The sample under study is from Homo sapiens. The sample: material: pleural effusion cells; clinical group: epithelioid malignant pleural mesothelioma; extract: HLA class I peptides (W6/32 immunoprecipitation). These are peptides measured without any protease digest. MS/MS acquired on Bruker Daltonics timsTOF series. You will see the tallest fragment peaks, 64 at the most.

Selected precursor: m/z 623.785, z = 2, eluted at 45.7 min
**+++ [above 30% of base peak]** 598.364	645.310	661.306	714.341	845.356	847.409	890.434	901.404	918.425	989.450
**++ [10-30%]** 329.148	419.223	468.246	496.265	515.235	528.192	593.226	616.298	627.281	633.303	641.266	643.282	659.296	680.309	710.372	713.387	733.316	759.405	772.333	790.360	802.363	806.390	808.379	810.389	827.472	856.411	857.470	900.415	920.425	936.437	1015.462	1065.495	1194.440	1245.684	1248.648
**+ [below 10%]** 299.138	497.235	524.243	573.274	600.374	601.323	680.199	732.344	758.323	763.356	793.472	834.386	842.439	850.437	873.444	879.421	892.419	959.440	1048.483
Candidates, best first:
  AWKQMSWFY - 0.99
Mods: none
Molecular formula: C62H79N13O13S
Theoretical neutral mass: 1245.5641 Da
From protein: Serine palmitoyltransferase small subunit A (SPTSSA, Q969W0)
Protein positions: 9-17
Order not shown by the fragments: A1-W2, K3-M5
Peak annotations: y2 (329.148), b4-H2O (496.265), y3 (515.235), b8-H2O^2+ (524.243), b5 (645.310), b6-H2O (714.341), b6 (732.344), a7 (890.434), b7-H2O (900.415), b7-NH3 (901.404), b7 (918.425), y7 (989.450), b8-NH3 (1048.483), b8 (1065.495)
Looks chimeric with: CEGISMGDHLW, charge 2, m/z 624.26; its peaks: y5 (627.281), y6 (758.323), y7 (845.356), y9 (1015.462)